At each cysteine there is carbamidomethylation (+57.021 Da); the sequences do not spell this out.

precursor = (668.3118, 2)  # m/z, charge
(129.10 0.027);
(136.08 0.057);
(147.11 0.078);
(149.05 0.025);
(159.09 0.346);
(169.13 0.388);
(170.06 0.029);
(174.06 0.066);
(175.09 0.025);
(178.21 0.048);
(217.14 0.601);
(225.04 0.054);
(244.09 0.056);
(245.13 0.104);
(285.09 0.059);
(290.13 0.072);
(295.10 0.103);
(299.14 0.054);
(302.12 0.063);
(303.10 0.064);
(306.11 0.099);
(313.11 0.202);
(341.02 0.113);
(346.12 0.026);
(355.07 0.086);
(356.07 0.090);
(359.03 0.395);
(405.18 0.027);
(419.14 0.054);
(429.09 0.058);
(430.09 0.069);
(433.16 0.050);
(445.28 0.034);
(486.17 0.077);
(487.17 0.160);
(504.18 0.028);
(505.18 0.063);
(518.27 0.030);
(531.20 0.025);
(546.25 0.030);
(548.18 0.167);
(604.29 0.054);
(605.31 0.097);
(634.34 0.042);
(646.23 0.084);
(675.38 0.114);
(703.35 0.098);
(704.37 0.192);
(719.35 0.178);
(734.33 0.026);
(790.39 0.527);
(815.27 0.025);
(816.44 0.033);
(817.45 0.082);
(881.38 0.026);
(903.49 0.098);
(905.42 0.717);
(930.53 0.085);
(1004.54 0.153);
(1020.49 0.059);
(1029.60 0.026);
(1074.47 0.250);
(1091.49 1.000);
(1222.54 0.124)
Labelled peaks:
147.11 y1 +K
445.28 y4 +NAL
605.31 y5 +C
719.35 y6 +N
790.39 y7 +A
905.42 y8 +D
1091.49 y9 +W
546.25 y9²⁺
1222.54 y10 +M
245.13 b2 +IM
129.10 y1-H2O
1074.47 y9-NH3
217.14 a2
302.12 WD internal
346.12 ANC internal
433.16 MWD internal
159.09 W immonium
Sequences that fit:
1. IMWDANCNALK [0.99]
Modified residues: only the fixed ones
Calculated monoisotopic mass: 1334.6111 Da
Backbone bonds with an ion: 8 of 10
From protein: Sortilin-related receptor (LOC113495973, A0A7E5VR08)
Protein's organism: Trichoplusia ni
Precursor neutral mass: 1334.609 Da
Order taken from the database: N8-L10

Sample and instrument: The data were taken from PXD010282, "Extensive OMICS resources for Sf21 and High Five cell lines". The study's record names Spodoptera frugiperda and Trichoplusia ni. Cleavage enzyme: trypsin. The peak lists were processed by MaxQuant, which moves fragments of known charge to their 1+ m/z.